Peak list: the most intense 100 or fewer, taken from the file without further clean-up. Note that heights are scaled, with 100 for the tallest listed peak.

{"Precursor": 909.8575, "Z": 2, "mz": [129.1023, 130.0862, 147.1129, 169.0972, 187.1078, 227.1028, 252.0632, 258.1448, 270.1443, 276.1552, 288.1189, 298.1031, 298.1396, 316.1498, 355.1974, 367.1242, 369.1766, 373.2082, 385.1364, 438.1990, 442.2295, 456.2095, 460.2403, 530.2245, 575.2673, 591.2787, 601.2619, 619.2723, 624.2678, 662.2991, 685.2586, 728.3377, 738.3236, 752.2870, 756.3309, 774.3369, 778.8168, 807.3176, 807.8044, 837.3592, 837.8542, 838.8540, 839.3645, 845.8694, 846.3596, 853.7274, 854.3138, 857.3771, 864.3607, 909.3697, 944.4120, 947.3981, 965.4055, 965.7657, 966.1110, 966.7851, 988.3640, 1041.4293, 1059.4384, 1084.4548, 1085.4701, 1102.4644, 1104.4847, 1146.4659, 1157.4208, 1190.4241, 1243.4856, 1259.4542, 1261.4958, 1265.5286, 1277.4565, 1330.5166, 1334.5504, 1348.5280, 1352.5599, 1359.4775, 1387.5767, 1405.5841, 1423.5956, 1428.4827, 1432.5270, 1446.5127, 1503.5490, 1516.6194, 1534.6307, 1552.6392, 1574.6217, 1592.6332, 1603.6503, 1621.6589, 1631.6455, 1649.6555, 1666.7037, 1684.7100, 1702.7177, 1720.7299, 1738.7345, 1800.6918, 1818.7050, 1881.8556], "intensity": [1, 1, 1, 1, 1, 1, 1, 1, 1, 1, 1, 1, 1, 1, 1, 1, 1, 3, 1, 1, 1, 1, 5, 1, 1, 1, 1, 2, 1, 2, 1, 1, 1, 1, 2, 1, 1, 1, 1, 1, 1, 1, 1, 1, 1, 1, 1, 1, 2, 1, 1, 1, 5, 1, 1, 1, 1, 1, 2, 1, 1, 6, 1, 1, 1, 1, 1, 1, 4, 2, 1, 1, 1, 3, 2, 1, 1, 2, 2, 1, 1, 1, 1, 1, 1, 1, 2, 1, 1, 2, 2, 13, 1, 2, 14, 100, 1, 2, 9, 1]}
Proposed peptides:
1. VS(ph)EASYHTSDSDSPEK | confident, 98%
Mods: phosphorylation on S2
Elemental formula: C71H108N19O35P
Precursor error: +0.6 ppm
Protein's organism: Exaiptasia diaphana
Measured neutral mass: 1817.700 Da
Stretches of unproven order: V1-S2, S9-D10
Peak identities:
y1-18 129.1023
y1-17 130.0862
y1 147.1129
b2-98 169.0972
y2-18 258.1448
y2 276.1552
internal EAS 288.1189
b3-98 298.1396
y3-18 355.1974
b4-98 369.1766
y3 373.2082
y4-18 442.2295
b5-98 456.2095
y4 460.2403
b10-98^2 530.2245
y5 575.2673
b6-98 619.2723
y11-18^2 624.2678
y6 662.2991
b7-98 756.3309
b7 854.3138
b8-98 857.3771
y8 864.3607
b9-98 944.4120
y9-18 947.3981
y9 965.4055
b10-98 1059.4384
y10-18 1084.4548
y10-18+i 1085.4701
y10 1102.4644
b11-98 1146.4659
b10 1157.4208
b12-98 1261.4958
y11 1265.5286
y12-18 1334.5504
b13-98 1348.5280
y12 1352.5599
b12 1359.4775
y13-18 1405.5841
y13 1423.5956
b13-18 1428.4827
b13 1446.5127
y14-18 1534.6307
y14 1552.6392
b15-98 1574.6217
y15-98 1621.6589
precursor 1818.7050

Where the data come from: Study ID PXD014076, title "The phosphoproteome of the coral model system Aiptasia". The specimen is from Exaiptasia diaphana. Urea lysis, FASP trypsin/Lys-C digestion, high pH reversed-phase fractionation, TiO2 phosphopeptide enrichment, nanoLC on C18 with Q Exactive HF (DDA) or Orbitrap Fusion Lumos (DIA). Sample conditions: material: whole anemones; extract: TiO2 phosphopeptide enrichment after high pH fractionation. Proteins were digested with trypsin. Fragment m/z values are singly charged equivalents where a charge could be assigned, and as recorded otherwise.